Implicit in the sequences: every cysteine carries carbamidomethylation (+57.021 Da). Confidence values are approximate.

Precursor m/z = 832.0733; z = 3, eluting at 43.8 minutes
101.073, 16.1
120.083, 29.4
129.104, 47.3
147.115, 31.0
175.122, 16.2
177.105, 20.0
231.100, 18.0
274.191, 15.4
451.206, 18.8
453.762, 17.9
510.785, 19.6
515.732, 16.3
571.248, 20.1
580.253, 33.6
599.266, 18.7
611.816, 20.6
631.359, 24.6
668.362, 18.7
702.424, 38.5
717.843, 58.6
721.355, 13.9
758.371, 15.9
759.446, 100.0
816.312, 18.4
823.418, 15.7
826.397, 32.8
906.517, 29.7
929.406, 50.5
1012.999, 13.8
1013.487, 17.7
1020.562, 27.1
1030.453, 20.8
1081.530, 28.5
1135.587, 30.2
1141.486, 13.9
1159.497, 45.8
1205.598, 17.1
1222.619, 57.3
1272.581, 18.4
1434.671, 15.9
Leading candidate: GFQHECGITELSDNFGPTTQKK (prob. 99%)
Mass error: +15.5 ppm
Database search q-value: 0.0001
Source protein: Uncharacterized protein (BN424_mp0033, A0A1Z5AWX6)
Location: 43-64
Organism: Carnobacterium maltaromaticum
Measured neutral mass: 2493.198 Da
Stretches of unproven order: G1-Q3, C6-I8, P17-K21
What each peak is:
| m/z | ion |
|---|---|
| 101.073 | imm. Q |
| 120.083 | imm. F |
| 129.104 | y(1)-H2O+ |
| 147.115 | y(1)+ |
| 177.105 | a(2)+ |
| 231.100 | int TE |
| 453.762 | y(8)++ |
| 510.785 | y(9)++ |
| 515.732 | b(9)++ |
| 571.248 | b(10)-H2O++ |
| 580.253 | b(10)++ |
| 599.266 | b(5)+ |
| 611.816 | y(11)++ |
| 668.362 | y(12)++ |
| 702.424 | y(6)+ |
| 721.355 | y(19)+++ |
| 759.446 | y(7)+ |
| 826.397 | prec-NH3+++ |
| 906.517 | y(8)+ |
| 929.406 | b(8)+ |
| 1012.999 | y(18)++ |
| 1020.562 | y(9)+ |
| 1030.453 | b(9)+ |
| 1081.530 | y(19)++ |
| 1135.587 | y(10)+ |
| 1141.486 | b(10)-H2O+ |
| 1159.497 | b(10)+ |
| 1205.598 | y(11)-NH3+ |
| 1222.619 | y(11)+ |
| 1272.581 | b(11)+ |

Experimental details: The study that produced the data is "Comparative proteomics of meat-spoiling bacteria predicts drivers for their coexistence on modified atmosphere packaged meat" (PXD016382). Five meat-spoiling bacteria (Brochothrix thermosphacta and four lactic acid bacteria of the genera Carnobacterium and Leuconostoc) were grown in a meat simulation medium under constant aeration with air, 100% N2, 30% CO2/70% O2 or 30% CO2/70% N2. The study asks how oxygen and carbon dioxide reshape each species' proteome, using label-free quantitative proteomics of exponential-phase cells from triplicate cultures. Enzyme used for proteolysis: trypsin. Spectra were recorded on Q Exactive HF-X using HCD fragmentation.